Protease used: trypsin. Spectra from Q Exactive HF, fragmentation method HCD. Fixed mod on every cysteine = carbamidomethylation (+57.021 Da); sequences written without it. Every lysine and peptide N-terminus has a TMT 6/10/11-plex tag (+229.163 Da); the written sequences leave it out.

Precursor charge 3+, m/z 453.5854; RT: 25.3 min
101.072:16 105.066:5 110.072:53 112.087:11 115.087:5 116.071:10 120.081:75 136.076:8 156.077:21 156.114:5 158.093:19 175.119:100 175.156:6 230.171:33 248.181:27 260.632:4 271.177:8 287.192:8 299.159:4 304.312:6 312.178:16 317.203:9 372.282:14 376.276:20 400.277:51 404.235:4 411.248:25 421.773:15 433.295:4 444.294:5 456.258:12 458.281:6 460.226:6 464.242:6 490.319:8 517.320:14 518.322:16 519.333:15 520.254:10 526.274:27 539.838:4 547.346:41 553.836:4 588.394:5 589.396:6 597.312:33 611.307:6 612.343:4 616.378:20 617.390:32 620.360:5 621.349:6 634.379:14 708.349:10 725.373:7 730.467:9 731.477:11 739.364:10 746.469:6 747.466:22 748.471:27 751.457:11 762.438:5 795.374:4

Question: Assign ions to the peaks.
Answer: y1+ 175.12; y2+ 312.18; y3+ 411.25; y4+ 526.27; y5+ 597.31; y5++ 299.16; y6+ 725.37; b1+ 287.19; b2+ 400.28; b3+ 547.35; b4+ 634.38; b5+ 762.44; y1-NH3+ 158.09; y6-NH3+ 708.35; y7-NH3+ 795.37; a2+ 372.28; immonium Q 101.07; immonium H 110.07; immonium R-NH3 112.09; immonium F 120.08; cleaved tag 230.17

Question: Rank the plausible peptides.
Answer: GIFSQADVHR
Certainty: 0.99

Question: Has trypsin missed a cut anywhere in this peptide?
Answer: No missed sites.

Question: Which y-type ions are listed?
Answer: y1, y2, y3, y4, y5 and y6.

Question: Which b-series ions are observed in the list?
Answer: b1, b2, b3, b4 and b5.

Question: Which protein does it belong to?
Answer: REL proto-oncogene, NF-kB subunit (Rel, F1M5R1), residues 229 to 238; it is shared, with other genes numbering 1.